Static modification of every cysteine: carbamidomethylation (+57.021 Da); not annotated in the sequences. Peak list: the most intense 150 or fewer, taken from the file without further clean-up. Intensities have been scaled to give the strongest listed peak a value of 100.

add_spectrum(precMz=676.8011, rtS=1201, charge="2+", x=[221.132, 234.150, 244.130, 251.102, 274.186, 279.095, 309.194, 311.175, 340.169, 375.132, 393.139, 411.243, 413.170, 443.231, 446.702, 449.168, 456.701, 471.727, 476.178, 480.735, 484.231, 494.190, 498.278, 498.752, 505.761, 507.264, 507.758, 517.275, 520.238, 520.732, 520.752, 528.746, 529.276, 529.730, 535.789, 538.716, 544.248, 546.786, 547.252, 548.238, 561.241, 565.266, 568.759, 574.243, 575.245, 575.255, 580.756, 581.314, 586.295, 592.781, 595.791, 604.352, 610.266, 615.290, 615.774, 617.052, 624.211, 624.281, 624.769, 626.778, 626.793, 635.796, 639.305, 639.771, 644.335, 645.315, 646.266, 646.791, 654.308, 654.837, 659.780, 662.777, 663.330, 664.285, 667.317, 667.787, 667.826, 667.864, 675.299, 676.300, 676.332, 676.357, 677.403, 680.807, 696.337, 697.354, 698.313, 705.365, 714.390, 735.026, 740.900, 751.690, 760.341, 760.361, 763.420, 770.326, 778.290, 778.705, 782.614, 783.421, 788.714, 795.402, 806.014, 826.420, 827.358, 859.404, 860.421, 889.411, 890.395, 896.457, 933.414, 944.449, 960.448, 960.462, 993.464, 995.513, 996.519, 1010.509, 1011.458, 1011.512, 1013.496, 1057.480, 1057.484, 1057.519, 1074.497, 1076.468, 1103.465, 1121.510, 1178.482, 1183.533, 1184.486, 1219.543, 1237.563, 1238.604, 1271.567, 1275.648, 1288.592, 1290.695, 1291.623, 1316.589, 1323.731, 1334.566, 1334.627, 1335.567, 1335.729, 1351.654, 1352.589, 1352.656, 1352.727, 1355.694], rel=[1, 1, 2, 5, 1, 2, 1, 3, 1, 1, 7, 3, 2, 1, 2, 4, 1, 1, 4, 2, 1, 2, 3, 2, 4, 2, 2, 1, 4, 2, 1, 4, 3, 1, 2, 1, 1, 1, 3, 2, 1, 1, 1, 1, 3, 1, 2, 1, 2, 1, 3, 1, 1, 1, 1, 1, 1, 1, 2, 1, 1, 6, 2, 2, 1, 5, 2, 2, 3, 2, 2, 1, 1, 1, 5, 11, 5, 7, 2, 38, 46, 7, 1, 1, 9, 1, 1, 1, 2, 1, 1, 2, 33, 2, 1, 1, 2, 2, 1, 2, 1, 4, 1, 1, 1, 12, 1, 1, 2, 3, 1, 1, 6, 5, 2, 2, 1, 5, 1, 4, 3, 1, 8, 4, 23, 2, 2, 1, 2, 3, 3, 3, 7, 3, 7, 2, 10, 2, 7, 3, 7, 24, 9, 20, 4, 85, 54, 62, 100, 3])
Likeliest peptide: DYNTVDM[Oxidation]SHVR (high, 99%)
Mods: oxidation on M7; Formula: C55H85N17O21S; Monoisotopic mass: 1351.5827 Da; Error: +3.7 ppm; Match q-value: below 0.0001; Source protein: Periplasmic beta-glucosidase (bglX, A0A3M7L6Z4); Species: Chryseobacterium nematophagum; Residues whose order the peaks leave open: none
Marked peaks: 274.186 y2; 411.243 y3; 498.278 y4; 645.315 y5; 760.341 y6; 859.404 y7; 960.462 y8; 480.735 y8 2+; 1074.497 y9; 1237.563 y10; 279.095 b2; 393.139 b3; 494.190 b4; 1178.482 b10; 581.314 y5-CH4SO; 696.337 y6-CH4SO; 896.457 y8-CH4SO; 471.727 y8-H2O 2+; 1057.484 y9-NH3; 528.746 y9-H2O 2+; 1219.543 y10-H2O; 375.132 b3-H2O; 476.178 b4-H2O; 575.245 b5-H2O; 251.102 a2; 667.787 parent-H2O 2+; 1352.589 parent; 449.168 int(VDM[Oxidation]S)

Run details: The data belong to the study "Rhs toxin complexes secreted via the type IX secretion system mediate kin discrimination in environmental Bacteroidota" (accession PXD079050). Organism: Chryseobacterium nematophagum. Sample conditions: material: culture supernatant (secreted proteins); time: overnight culture; extract: TCA precipitation. Digestion protease: trypsin. For these measurements the instrument was timsTOF HT.